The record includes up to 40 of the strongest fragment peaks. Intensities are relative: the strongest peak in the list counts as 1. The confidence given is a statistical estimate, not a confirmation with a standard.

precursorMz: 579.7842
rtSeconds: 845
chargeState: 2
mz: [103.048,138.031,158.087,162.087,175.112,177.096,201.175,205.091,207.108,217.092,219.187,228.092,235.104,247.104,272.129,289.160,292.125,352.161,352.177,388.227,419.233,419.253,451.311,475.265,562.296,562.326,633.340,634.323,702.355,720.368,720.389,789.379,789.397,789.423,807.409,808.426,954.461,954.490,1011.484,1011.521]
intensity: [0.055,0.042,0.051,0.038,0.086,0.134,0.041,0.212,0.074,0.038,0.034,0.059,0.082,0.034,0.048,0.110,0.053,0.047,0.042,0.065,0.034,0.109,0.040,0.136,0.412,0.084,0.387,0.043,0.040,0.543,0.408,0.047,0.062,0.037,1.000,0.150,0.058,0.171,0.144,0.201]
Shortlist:
* FGFSSASSVGGR 99%
Modified residues: none
Explained intensity: 56%
Backbone bonds with an ion: 9 of 11
Residues the ladder does not order: G10-R12
Fragment ions: y3 (289.160) | b3 (352.161) | y8-NH3²⁺ (352.177) | y4 (388.227) | y5 (475.265) | y6 (562.296) | y7 (633.340) | y8-H2O (702.355) | y8 (720.368) | y9-H2O (789.379) | y9 (807.409) | y10 (954.461) | y11 (1011.484)

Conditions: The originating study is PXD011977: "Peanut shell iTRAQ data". Species of origin: Arachis hypogaea. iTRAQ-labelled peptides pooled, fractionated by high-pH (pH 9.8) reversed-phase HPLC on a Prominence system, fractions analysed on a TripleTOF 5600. Protease for the digest: trypsin. MS used: TripleTOF 5600.